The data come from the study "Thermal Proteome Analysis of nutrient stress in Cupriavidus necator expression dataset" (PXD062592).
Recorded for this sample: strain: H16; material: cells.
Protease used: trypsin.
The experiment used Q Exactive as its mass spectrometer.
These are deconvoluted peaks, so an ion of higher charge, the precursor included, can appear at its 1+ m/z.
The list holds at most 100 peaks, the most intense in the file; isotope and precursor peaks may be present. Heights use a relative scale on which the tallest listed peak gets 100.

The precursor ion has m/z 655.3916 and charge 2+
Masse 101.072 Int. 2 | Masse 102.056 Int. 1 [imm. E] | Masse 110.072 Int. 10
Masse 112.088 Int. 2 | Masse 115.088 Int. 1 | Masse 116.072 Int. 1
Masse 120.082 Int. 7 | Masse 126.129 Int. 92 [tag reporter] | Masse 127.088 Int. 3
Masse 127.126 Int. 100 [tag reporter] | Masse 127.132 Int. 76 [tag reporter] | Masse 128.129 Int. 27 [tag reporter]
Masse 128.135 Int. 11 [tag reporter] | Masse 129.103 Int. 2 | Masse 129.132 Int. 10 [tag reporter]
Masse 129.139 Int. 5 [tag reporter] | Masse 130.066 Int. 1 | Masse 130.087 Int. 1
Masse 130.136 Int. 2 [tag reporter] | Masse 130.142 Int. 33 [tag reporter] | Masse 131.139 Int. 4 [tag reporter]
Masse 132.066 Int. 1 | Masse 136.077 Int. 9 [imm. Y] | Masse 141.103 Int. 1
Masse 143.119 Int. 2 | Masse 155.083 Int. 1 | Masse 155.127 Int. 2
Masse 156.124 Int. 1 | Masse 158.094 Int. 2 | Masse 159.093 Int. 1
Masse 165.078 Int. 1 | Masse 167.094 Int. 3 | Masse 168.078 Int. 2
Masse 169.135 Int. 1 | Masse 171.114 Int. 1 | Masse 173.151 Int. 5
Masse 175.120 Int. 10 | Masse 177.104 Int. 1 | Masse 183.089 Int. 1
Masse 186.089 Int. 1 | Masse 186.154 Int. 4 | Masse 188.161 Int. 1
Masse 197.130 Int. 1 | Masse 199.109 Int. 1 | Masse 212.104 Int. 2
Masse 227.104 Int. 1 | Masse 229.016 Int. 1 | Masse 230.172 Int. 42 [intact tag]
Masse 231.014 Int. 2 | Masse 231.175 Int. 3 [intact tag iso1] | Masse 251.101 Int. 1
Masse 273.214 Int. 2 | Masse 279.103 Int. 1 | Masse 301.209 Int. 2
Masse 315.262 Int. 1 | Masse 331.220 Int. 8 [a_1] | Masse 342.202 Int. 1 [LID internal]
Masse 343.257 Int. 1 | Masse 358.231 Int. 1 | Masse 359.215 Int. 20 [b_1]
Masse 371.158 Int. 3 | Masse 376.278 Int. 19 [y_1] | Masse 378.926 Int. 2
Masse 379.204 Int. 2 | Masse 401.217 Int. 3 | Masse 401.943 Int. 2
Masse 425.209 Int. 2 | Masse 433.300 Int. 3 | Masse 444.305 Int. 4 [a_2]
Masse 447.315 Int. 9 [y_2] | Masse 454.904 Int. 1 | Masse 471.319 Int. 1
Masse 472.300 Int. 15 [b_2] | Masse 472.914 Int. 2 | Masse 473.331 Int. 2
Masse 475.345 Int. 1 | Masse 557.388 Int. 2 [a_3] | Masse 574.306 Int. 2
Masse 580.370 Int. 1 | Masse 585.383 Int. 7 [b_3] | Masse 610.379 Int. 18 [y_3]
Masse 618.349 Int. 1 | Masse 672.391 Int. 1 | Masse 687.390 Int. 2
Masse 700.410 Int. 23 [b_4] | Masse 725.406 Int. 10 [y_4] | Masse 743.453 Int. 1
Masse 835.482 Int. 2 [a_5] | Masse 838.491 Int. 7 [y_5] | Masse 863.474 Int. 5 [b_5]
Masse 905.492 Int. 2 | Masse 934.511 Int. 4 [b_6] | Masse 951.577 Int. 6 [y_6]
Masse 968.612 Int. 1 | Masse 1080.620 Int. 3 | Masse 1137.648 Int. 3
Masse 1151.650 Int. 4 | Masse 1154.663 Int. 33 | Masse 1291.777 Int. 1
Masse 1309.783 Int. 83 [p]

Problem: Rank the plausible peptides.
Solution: (tmt)-ELIDYAK(tmt)
Match probability: 0.90
Other candidates: (tmt)-EIIDYAK(tmt), 0.10